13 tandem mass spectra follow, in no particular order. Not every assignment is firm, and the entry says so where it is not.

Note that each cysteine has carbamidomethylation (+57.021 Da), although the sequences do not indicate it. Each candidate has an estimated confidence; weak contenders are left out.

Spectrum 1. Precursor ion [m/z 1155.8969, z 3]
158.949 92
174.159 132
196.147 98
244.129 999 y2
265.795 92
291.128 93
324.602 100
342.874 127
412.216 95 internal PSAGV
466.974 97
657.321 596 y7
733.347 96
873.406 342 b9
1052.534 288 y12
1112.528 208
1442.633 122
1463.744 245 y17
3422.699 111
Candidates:
1. AQQSQSSGVPGTN[+0.9840]TTTQGATVPSAGVPAGVAPGGTTPQ | 40%
2. AQQSQSSGVPGTNTTTQ[+0.9840]GATVPSAGVPAGVAPGGTTPQ | 10%
3. AQQSQSSGVPGTNTTTQGATVPSAGVPAGVAPGGTTPQ selected as M+1 | 10%
Neutral mass: 3464.669 Da

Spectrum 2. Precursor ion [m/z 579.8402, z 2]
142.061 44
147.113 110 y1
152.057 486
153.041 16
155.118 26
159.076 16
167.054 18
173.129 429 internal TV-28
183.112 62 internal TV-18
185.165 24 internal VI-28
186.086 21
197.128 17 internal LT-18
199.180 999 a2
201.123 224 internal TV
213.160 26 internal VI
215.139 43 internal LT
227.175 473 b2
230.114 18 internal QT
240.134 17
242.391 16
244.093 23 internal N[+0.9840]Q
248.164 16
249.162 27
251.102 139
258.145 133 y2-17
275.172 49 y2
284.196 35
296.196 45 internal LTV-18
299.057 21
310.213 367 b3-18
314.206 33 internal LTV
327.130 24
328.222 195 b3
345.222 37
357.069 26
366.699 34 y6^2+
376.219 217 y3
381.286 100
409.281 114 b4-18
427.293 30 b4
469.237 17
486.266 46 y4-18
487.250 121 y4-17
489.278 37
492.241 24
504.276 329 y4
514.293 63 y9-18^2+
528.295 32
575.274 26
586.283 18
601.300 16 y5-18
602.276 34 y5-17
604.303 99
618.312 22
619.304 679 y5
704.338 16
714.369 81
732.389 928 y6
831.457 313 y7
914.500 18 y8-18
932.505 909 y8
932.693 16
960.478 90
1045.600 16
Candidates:
1. LLTVIN[+0.9840]QTQK | 99%
Chemical formula: C51H91N13O17
Matched intensity: 82%
Source protein: Large ribosomal subunit protein uL29 (rpl-35, P34662)
Neutral mass: 1157.666 Da
Order not fixed by the main ion series: none

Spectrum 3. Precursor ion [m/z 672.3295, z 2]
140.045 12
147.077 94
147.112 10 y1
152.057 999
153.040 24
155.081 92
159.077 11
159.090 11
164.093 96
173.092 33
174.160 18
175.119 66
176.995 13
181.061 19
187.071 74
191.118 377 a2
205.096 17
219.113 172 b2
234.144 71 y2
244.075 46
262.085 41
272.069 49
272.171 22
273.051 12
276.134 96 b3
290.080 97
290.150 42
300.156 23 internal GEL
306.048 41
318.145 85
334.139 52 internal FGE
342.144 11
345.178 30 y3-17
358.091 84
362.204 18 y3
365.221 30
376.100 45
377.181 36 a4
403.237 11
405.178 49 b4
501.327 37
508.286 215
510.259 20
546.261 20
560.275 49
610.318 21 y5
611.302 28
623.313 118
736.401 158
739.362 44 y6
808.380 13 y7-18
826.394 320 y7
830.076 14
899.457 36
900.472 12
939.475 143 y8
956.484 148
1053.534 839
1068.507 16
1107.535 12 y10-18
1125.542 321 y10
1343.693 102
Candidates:
1. AFGELSQ[+0.9840]TFQSK | 60%
2. AFGELSQTFQ[+0.9840]SK | 25%
Neutral mass: 1342.644 Da

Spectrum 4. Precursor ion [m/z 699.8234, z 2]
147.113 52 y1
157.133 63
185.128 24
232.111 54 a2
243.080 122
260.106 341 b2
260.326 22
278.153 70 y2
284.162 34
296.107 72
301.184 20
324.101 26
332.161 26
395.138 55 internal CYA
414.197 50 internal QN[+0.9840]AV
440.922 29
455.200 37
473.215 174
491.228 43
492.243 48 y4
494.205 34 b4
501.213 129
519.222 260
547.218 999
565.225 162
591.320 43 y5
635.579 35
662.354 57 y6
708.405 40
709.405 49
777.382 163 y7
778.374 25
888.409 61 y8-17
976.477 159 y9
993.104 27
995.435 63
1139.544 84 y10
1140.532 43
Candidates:
1. VCYAQN[+0.9840]AVVDMK | 99%
Chemical formula: C59H95N15O20S2
Matched intensity: 33%
Source protein: Acetyl-CoA carboxylase (pod-2, H2L0M0)
Neutral mass: 1397.632 Da
Order not fixed by the main ion series: V1-C2, V9-D10

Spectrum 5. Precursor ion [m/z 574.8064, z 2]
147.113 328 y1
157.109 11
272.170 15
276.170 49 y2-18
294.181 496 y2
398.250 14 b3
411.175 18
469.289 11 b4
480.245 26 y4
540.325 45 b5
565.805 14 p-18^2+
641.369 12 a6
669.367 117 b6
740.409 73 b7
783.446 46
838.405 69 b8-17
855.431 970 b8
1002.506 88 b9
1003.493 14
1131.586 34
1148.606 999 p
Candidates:
1. RIQAAEADFK | 99%
Chemical formula: C50H81N15O16
Matched intensity: 96%
Source protein: Small ribosomal subunit protein eS4 (rps-4, Q9N3X2)
Neutral mass: 1147.598 Da
Order not fixed by the main ion series: R1-Q3

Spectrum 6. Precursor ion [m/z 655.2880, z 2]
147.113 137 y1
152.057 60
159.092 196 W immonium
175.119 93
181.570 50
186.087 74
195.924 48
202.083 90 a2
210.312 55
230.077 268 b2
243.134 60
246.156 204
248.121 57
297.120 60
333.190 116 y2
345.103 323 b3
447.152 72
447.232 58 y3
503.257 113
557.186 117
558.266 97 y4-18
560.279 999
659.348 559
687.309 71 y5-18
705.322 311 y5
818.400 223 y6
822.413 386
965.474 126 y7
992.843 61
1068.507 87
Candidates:
1. DNDFLEQ[+0.9840]NWK | 85%
2. DNDFLEQN[+0.9840]WK | 10%
Chemical formula: C58H80N14O21
Matched intensity: 39%
Source protein: 1-phosphatidylinositol-5-phosphate 4-kinase (ppk-2, Q9BL73)
Neutral mass: 1308.561 Da
Order not fixed by the main ion series: D1-N2, E6-Q7

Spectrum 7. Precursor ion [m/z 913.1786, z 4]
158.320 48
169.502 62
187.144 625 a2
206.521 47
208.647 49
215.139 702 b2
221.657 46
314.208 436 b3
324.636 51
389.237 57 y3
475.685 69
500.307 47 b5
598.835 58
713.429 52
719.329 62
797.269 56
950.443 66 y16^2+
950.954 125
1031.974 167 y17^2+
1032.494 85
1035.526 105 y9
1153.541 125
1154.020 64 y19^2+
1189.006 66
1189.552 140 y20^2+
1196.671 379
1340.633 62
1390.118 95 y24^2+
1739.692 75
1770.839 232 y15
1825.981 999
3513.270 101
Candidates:
1. TIVVSGNSLTNDAADQ[+0.9840]YESMEQFIHSHVADIEK | 45%
2. TIVVSGNSLTN[+0.9840]DAADQYESMEQFIHSHVADIEK | 30%
3. TIVVSGN[+0.9840]SLTNDAADQYESMEQFIHSHVADIEK | 10%
Source protein: Acetyl-CoA carboxylase (pod-2, H2L0M0)
Neutral mass: 3648.685 Da

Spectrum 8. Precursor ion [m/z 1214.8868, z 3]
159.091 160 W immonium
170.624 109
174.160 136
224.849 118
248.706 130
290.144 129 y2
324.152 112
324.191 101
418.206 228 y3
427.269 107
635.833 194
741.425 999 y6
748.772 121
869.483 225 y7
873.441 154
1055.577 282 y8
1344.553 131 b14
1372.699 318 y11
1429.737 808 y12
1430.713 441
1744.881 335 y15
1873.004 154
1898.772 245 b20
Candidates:
1. YGGRPSYGGGGYGN[+0.9840]GGGYGYPAFGPGYWQPLIQDR | 90%
Chemical formula: C168H224N44O49
Matched intensity: 67%
Source protein: PERMeable eggshell (perm-4, O44144)
Neutral mass: 3641.639 Da
Order not fixed by the main ion series: Y1-N14, G15-Y20, P21-F23, P25-Y27, P30-I32, D34-R35

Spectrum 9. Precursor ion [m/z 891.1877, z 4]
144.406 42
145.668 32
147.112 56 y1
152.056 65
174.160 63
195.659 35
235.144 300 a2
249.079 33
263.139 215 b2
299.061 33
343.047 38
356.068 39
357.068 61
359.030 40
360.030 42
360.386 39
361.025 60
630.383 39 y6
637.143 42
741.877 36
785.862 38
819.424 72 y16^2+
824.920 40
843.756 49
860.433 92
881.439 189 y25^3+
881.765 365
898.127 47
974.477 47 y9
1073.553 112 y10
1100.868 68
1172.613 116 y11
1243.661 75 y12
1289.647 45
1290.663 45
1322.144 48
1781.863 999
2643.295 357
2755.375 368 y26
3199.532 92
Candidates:
1. VYTSNNQLGGPEVM[+15.9949]FRN[+0.9840]GVTHAVVDNDLEGIAK | 70%
2. VYTSNN[+0.9840]QLGGPEVM[+15.9949]FRNGVTHAVVDNDLEGIAK | 5%
3. VYTSN[+0.9840]NQLGGPEVM[+15.9949]FRNGVTHAVVDNDLEGIAK | 5%
Source protein: Acetyl-CoA carboxylase (pod-2, H2L0M0)
Neutral mass: 3560.722 Da

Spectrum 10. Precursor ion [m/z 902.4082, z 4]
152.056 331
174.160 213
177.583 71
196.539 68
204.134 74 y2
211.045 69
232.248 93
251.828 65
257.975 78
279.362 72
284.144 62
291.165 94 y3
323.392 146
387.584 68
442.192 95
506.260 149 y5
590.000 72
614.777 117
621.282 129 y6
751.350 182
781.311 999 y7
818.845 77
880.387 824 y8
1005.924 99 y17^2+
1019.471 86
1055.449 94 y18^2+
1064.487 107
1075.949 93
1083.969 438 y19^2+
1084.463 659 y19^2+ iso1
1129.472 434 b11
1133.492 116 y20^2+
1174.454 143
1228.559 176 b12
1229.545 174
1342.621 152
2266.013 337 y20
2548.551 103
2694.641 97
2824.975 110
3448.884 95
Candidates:
1. GGYDQGPPEEVVLVGVFSHQCQDDIVCN[+0.9840]NTSGK | 85%
2. GGYDQGPPEEVVLVGVFSHQCQDDIVCNN[+0.9840]TSGK | 5%
Chemical formula: C152H232N42O56S2
Matched intensity: 60%
Source protein: Probable H/ACA ribonucleoprotein complex subunit 1-like protein (garr-1, Q9TYK1)
Neutral mass: 3605.604 Da
Order not fixed by the main ion series: G1-V11, F17-I25, N29-T30, G32-K33

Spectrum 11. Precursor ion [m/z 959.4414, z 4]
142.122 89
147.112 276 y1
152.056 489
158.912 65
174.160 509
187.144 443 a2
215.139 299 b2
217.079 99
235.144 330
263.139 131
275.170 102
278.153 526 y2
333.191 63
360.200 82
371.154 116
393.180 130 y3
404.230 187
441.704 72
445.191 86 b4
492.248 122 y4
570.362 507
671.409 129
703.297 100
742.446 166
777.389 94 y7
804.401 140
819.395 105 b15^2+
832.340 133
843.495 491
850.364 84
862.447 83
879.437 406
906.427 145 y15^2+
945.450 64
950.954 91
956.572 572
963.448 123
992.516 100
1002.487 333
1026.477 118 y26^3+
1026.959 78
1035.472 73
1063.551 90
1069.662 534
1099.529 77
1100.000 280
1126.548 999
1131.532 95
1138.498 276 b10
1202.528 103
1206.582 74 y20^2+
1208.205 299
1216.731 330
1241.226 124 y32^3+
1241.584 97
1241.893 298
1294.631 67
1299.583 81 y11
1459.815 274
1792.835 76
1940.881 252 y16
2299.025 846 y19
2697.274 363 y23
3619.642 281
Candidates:
1. ITDDLEAHQDPSTLTEQEEQRVCYAQN[+0.9840]AVVDMK | 80%
2. ITDDLEAHQDPSTLTEQEEQRVCYAQ[+0.9840]NAVVDMK | 10%
Source protein: Acetyl-CoA carboxylase (pod-2, H2L0M0)
Neutral mass: 3833.736 Da

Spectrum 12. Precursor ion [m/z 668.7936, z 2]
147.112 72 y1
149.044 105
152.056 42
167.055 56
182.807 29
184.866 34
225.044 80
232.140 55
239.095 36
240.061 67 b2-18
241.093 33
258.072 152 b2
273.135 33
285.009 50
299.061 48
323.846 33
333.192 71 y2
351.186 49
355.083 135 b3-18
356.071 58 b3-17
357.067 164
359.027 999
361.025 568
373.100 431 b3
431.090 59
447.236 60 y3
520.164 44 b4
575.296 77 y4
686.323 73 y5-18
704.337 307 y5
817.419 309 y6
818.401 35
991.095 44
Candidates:
1. [+27.9949]-DNDFLEQNWK | 85%
Chemical formula: C59H81N15O21
Matched intensity: 42%
Source protein: 1-phosphatidylinositol-5-phosphate 4-kinase (ppk-2, Q9BL73)
Neutral mass: 1335.573 Da
Order not fixed by the main ion series: D1-N2

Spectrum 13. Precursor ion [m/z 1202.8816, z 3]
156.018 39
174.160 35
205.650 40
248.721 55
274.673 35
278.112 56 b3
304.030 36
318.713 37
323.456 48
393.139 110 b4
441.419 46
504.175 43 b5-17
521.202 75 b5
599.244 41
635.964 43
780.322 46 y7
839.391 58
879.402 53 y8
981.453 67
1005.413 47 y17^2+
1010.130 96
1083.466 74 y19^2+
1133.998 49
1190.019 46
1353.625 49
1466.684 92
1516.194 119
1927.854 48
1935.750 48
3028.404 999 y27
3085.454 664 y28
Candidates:
1. GGYDQGPPEEVVLVGVFSHQCQDDIVCNNTSGK selected as M+1 | 90%
Chemical formula: C152H233N43O55S2
Matched intensity: 66%
Source protein: Probable H/ACA ribonucleoprotein complex subunit 1-like protein (garr-1, Q9TYK1)
Neutral mass: 3605.623 Da (M+1 peak)
Order not fixed by the main ion series: G1-Y3, P7-V14, G15-V16, F17-I25, C27-K33

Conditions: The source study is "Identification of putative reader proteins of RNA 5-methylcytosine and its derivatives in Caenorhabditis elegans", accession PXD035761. Material from Caenorhabditis elegans was analysed. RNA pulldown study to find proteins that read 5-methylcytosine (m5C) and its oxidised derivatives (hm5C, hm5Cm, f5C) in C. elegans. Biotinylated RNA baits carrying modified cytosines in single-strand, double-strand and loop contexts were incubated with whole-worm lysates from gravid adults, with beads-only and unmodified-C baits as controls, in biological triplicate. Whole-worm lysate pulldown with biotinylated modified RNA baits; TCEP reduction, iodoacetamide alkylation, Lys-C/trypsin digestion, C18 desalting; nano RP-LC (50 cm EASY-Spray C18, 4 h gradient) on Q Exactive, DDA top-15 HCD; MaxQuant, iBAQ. Protein digestion was performed with trypsin. For these measurements the instrument was Q Exactive. Multiply charged fragments may be listed at their singly charged m/z, since the data were charge-deconvoluted.